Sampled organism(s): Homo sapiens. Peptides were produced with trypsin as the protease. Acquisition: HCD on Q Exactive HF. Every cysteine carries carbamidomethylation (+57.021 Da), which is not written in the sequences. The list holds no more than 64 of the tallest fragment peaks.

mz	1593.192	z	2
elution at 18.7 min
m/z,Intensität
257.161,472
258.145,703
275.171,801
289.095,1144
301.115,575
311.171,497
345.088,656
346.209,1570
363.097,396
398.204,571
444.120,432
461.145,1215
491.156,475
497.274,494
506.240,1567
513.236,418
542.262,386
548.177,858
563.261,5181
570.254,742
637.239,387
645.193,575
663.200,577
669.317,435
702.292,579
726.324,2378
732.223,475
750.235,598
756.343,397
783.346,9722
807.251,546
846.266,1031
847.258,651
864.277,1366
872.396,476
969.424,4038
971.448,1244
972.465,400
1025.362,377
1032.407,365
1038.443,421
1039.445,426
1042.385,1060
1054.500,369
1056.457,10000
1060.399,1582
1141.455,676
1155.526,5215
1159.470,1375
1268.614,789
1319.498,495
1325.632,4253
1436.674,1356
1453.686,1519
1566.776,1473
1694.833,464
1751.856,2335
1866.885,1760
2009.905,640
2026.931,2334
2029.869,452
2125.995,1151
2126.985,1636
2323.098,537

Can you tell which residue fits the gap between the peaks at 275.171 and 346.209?
A residue mass of 71.037, that of alanine (A), matches the observed gap of 71.038.

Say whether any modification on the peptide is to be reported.
Yes, it has deamidation on N14.

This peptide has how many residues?
It contains 30 residues.

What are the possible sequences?
DSCQGDSGGPVVCN(deam)GQLQGIVSWGYGCAQK (prob. 99%)

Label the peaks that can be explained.
y2-H2O at 257.161 | y2-NH3 at 258.145 | y2 at 275.171 | CQ internal at 289.095 | QGD internal at 301.115 | GGPV internal at 311.171 | b3-H2O at 345.088 | y3 at 346.209 | b3 at 363.097 | CQGD internal at 461.145 | b4 at 491.156 | y4 at 506.240 | b5 at 548.177 | y5 at 563.261 | b6-H2O at 645.193 | b6 at 663.200 | y6 at 726.324 | b7-H2O at 732.223 | b7 at 750.235 | y7 at 783.346 | b8 at 807.251 | b9-H2O at 846.266 | b9-NH3 at 847.258 | b9 at 864.277 | y8 at 969.424 | a11 at 1032.407 | y9-H2O at 1038.443 | y9-H2O 13C at 1039.445 | b11-H2O at 1042.385 | y9 at 1056.457 | b11 at 1060.399 | b12-H2O at 1141.455 | y10 at 1155.526 | b12 at 1159.470 | y11 at 1268.614 | b13 at 1319.498 | y12 at 1325.632 | y13-NH3 at 1436.674 | y13 at 1453.686 | y14 at 1566.776 | y15 at 1694.833 | y16 at 1751.856 | y17 at 1866.885 | y19 at 2125.995 | y19 13C at 2126.985

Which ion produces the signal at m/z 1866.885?
The peak at m/z 1866.885 is y17: the last 17 residues (NGQLQGIVSWGYGCAQK), charge 1+.